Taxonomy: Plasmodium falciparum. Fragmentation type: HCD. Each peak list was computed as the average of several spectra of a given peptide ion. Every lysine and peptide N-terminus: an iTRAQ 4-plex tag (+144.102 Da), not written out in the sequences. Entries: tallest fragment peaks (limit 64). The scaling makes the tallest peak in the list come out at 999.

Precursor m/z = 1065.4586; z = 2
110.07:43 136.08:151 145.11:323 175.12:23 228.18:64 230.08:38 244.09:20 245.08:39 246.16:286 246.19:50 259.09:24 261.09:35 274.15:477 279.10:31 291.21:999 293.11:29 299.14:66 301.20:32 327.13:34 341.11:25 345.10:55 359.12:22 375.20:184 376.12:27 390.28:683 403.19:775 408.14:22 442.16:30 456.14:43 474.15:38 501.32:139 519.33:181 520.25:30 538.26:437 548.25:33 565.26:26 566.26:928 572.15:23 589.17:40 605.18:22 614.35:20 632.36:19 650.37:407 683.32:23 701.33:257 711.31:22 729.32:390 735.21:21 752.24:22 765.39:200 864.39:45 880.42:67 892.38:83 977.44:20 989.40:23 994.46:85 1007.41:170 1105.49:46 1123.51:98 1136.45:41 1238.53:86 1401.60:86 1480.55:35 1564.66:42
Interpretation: EEYYYDENDDMEVK
Certainty: 0.99
Modified residues: only the fixed ones
Formula: C87[13C]6H132N18[15N]2O35S
Theoretical neutral mass: 2128.9027 Da
Backbone bonds with an ion: 13 of 13
Order taken from the database: none
Fragment matches: 291.21 y1; 566.26 b3; 403.19 b2; 390.28 y2; 274.15 b1; 538.26 a3; 650.37 y4; 729.32 b4; 145.11 cleaved tag; 246.16 a1; 701.33 a4; 765.39 y5; 375.20 a2; 519.33 y3; 1007.41 b6; 136.08 immonium Y; 501.32 y3-H2O; 1123.51 y8; 1238.53 y9; 1401.60 y10; 994.46 y7; 892.38 b5; 880.42 y6; 299.14 int(YY-CO); 345.10 int(NDD); 1105.49 y8-H2O; 864.39 a5; 1564.66 y11; 1136.45 b7; 245.08 int(DE); 474.15 int(DEND); 230.08 int(ND); 261.09 int(ME); 1480.55 b10; 327.13 int(YY); 548.25 b3-H2O; 279.10 int(YD); 442.16 int(YYD); 293.11 int(EY); 376.12 int(DME); 341.11 int(DEN-H2O); 989.40 b6-H2O; 408.14 int(YDE); 359.12 int(DEN); 711.31 b4-H2O; 244.09 int(EN); 977.44 y7-NH3; 632.36 y4-H2O